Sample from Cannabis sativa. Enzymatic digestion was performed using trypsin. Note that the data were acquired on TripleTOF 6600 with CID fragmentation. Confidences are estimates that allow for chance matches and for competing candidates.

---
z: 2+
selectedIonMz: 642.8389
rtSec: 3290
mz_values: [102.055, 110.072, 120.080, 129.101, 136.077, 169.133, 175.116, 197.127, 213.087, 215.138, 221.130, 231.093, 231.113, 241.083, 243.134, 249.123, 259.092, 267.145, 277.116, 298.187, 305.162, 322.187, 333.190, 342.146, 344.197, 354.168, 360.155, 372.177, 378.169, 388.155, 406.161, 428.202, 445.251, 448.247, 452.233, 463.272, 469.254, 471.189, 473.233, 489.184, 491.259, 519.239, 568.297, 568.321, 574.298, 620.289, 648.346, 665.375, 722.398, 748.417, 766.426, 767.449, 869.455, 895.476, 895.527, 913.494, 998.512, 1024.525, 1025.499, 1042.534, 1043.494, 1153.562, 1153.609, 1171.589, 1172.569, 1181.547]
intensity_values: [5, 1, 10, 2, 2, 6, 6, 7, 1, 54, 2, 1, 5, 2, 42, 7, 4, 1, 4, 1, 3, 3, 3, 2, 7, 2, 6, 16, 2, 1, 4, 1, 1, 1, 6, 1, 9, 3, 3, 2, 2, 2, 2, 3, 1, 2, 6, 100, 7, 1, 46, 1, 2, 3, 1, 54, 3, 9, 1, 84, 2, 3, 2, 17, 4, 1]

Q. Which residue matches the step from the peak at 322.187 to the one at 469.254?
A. It works out to 147.067, which fits phenylalanine (F) (residue mass 147.068).

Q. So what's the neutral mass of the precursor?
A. Using (m/z − 1.00728) × 2, the mass is 1283.663 Da.

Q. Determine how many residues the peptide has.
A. The peptide is 10 residues long.

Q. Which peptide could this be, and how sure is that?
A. LEEFTPVFFR
Match confidence: very high

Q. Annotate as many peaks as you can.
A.
m/z 665.375: y5
m/z 1042.534: y8
m/z 913.494: y7
m/z 215.138: a2
m/z 766.426: y6
m/z 243.134: b2
m/z 1171.589: y9
m/z 372.177: b3
m/z 120.080: Imm-F
m/z 469.254: y3
m/z 1024.525: y8-H2O
m/z 344.197: PVF internal
m/z 197.127: PV internal
m/z 249.123: FT internal
m/z 169.133: PV-CO internal
m/z 175.116: y1
m/z 452.233: y3-NH3
m/z 648.346: y5-NH3
m/z 102.055: Imm-E
m/z 231.113: FT-H2O internal
m/z 259.092: EE internal
m/z 406.161: EEF internal
m/z 277.116: EF internal
m/z 568.321: y4
m/z 322.187: y2
m/z 1153.562: y9-H2O
m/z 305.162: y2-NH3
m/z 895.476: y7-H2O
m/z 333.190: y5²⁺
m/z 241.083: EE-H2O internal
m/z 519.239: b4
m/z 354.168: b3-H2O
m/z 221.130: FT-CO internal
m/z 620.289: b5
m/z 748.417: y6-H2O
m/z 1025.499: y8-NH3
m/z 448.247: y7-H2O²⁺

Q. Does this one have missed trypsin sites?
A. No.

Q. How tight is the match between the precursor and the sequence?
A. Against the calculated m/z of 642.8348, the error is +6.4 ppm.